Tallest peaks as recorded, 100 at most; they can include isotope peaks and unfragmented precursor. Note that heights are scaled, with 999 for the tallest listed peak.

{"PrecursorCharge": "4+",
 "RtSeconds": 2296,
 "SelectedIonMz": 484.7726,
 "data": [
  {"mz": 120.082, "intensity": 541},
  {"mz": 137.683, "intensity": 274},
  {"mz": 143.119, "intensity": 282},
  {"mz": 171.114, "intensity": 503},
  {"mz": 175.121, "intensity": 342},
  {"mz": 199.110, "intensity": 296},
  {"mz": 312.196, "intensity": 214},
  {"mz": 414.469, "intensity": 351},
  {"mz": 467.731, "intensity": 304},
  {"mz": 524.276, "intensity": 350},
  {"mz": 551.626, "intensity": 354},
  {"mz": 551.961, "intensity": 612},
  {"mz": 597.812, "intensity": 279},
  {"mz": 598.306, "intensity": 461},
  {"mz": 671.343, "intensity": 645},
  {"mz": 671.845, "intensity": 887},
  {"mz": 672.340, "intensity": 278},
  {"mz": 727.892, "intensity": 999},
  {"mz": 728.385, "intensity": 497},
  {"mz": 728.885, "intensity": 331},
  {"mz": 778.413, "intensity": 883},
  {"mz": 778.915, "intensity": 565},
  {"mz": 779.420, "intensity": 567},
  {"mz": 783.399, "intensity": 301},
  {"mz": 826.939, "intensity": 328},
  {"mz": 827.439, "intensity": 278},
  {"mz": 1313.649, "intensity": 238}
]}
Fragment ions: y1 +R 175.121 | y7²⁺ 467.731 | y8²⁺ +I 524.276 | y9²⁺ +F 597.812 | y10²⁺ +F 671.343 | y11²⁺ +L 727.892 | y12²⁺ +T 778.413 | y13²⁺ +P 826.939 | y13³⁺ 551.626 | b2 +LG 171.114 | a2 143.119 | int(PT) 199.110 | int(LPT) 312.196 | imm(F) 120.082 | y13³⁺ isotope 551.961 | y10²⁺ isotope 671.845 | y12²⁺ isotope 778.915 | y12²⁺ 2nd isotope 779.420 | y13²⁺ isotope 827.439
Putative peptide: LGLPTLFFINKMDRDR
P(correct): 99%
PTMs: none
Elemental formula: C88H142N24O23S
Intensity explained: 77%
Measured neutral mass: 1935.061 Da
Order not shown by the fragments: L1-G2, N10-D15

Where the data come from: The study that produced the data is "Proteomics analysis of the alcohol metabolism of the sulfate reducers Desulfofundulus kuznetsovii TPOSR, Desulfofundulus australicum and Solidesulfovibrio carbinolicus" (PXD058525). Proteins were digested with trypsin. Peptides were fragmented with HCD and the spectra were recorded on Orbitrap Exploris 480.